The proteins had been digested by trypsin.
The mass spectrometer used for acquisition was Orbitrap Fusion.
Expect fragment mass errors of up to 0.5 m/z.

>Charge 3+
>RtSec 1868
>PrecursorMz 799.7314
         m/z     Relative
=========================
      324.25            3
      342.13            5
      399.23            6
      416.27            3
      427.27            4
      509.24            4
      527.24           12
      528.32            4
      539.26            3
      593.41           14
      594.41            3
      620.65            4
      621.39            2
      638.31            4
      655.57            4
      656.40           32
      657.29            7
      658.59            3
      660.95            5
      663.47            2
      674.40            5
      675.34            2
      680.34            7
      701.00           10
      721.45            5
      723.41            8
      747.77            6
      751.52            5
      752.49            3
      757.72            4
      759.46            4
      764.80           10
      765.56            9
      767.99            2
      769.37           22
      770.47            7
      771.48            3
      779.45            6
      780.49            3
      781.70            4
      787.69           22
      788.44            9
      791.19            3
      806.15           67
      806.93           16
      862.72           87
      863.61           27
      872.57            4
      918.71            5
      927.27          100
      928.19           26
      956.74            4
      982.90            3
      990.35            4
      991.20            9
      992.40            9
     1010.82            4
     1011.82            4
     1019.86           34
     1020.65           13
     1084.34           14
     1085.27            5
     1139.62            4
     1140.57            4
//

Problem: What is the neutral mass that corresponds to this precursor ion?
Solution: Mass (neutral) 2396.172 Da, computed as (m/z − 1.00728) × 3.

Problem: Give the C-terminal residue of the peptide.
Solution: It is arginine (R).

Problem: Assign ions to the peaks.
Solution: y5+ (593.41), y6+ (721.45), y12++ (701.00), y13++ (757.72), y14++ (806.15), y15++ (862.72), y16++ (927.27), y17++ (991.20), y18++ (1019.86), y19++ (1084.34), b6+ (674.40), b4-H2O+ (399.23), b5-H2O+ (527.24), b6-H2O+ (656.40), b7-H2O+ (769.37), y5+ isotope (594.41), b6+ isotope (675.34)

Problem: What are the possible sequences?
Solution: ETEGQELPLC[Carbamidomethyl]FTGTLKPGTYR [99%]

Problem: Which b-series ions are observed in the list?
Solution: b6.

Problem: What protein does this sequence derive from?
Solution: 3-phosphoshikimate 1-carboxyvinyltransferase (aroA, A0ABT5UR52), residues 143 to 163.